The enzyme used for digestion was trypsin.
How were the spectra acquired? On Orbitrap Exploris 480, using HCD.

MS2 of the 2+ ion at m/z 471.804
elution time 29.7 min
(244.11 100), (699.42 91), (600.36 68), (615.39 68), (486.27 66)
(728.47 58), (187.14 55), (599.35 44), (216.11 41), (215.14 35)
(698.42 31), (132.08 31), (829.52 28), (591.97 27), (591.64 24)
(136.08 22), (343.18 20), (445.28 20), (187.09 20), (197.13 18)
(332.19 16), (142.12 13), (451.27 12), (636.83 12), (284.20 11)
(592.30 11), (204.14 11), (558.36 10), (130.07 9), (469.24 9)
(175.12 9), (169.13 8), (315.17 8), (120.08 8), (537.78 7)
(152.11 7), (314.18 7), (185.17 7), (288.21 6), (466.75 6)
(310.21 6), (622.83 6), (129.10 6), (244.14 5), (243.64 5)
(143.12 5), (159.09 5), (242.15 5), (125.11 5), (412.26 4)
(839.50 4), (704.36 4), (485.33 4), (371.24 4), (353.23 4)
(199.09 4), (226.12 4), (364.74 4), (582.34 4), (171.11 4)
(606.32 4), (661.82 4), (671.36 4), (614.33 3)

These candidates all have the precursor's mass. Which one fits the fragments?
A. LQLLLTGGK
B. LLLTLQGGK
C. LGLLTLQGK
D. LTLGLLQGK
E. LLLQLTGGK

Result: D, LTLGLLQGK. Match counts for b and y ions: 3 for A, 2 for B, 6 for C, 9 for D and 2 for E.

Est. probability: 99%
Marked peaks: 204.14 -> y2, 332.19 -> y3, 445.28 -> y4, 558.36 -> y5, 615.39 -> y6, 728.47 -> y7, 364.74 -> y7(2+), 829.52 -> y8, 215.14 -> b2, 129.10 -> y1-H2O, 314.18 -> y3-H2O, 315.17 -> y3-NH3, 197.13 -> b2-H2O, 310.21 -> b3-H2O, 187.14 -> a2, 284.20 -> int. LGL, 412.26 -> int. GLLQ